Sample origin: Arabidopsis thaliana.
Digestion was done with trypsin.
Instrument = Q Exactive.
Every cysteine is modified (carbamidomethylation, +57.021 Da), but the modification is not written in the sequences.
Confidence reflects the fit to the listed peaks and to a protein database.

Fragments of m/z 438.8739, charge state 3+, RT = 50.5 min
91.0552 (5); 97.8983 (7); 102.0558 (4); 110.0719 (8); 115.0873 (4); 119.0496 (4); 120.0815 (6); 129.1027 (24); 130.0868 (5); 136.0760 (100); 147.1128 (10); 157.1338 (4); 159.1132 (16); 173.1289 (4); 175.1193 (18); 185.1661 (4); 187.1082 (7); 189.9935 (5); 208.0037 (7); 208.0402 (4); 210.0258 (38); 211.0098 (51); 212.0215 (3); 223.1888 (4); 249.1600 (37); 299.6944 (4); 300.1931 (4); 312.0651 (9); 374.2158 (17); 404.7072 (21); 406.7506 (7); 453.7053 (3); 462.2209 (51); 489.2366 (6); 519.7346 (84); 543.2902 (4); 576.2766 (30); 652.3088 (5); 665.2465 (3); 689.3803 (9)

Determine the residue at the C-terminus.
R = arginine.

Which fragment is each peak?
| m/z | ion |
|---|---|
| 175.1193 | y1 |
| 374.2158 | y4 |
| 652.3088 | y6 |
| 404.7072 | y7^2 |
| 462.2209 | y8^2 |
| 519.7346 | y9^2 |
| 576.2766 | y10^2 |
| 453.7053 | y8-NH3^2 |
| 249.1600 | a2 |
| 136.0760 | imm. Y |

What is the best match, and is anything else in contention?
YIDDRYDGAAR
Confidence: 99%

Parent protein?
Glycine-rich RNA-binding protein RZ1C (RZ1C, Q8RWN5), residues 184 to 194; number of other genes with the same peptide: 2.

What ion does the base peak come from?
Assignment for m/z 136.0760: imm. Y, i.e. the immonium ion of tyrosine.